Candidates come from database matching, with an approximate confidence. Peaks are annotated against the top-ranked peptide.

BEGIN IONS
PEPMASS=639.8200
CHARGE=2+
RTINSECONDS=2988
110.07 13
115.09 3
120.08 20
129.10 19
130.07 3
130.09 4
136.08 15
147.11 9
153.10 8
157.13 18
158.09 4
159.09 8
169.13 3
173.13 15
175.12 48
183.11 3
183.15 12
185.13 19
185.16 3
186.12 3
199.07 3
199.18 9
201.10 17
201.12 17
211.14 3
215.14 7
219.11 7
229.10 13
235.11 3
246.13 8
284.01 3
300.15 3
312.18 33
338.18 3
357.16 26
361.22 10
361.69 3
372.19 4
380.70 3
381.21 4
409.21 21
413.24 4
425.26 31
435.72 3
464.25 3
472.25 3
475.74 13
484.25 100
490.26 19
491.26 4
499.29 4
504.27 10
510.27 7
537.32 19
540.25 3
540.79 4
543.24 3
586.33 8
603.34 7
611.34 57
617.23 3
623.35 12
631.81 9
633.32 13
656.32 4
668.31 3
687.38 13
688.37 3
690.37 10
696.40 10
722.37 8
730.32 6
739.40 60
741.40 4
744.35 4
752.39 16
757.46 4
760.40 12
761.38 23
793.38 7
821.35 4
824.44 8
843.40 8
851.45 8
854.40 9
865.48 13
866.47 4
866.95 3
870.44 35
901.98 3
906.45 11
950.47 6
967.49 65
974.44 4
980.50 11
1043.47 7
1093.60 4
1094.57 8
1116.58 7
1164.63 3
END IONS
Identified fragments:
y1 +R 175.12
y2 +H 312.18
y3 +L 425.26
y4 +W 611.34
y5 +Q 739.40
y6 +M 870.44
y6²⁺ 435.72
y7 +P 967.49
y7²⁺ 484.25
y8²⁺ +L 540.79
b2 +[Gln->pyro-Glu]-QS 199.07
b4 +LP 409.21
b5 +M 540.25
b6 +Q 668.31
y1-NH3 158.09
y5-NH3 722.37
y5-NH3²⁺ 361.69
y7-NH3 950.47
y7-NH3²⁺ 475.74
a4 381.21
int. SL-CO 173.13
int. SL-H2O 183.11
int. LP-CO 183.15
int. PM-CO 201.10
int. SL 201.12
int. LP 211.14
int. PM 229.10
int. PMQ 357.16
int. PMQW 543.24
int. PMQWL 656.32
int. PMQWLH 793.38
Imm-H 110.07
Imm-W 159.09
Best candidate: [Gln->pyro-Glu]-QSLPMQWLHR - 90%
Modified residues: cyclisation to pyroglutamate on the N-terminus; From protein: E3 ubiquitin-protein ligase listerin (LTN1, O94822); Protein positions: 959-968; Measured neutral mass: 1277.625 Da; Order not fixed by the main ion series: Q1-S2

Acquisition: The biological source of the sample is Homo sapiens. The proteins had been digested by trypsin. Fragmentation was done with HCD.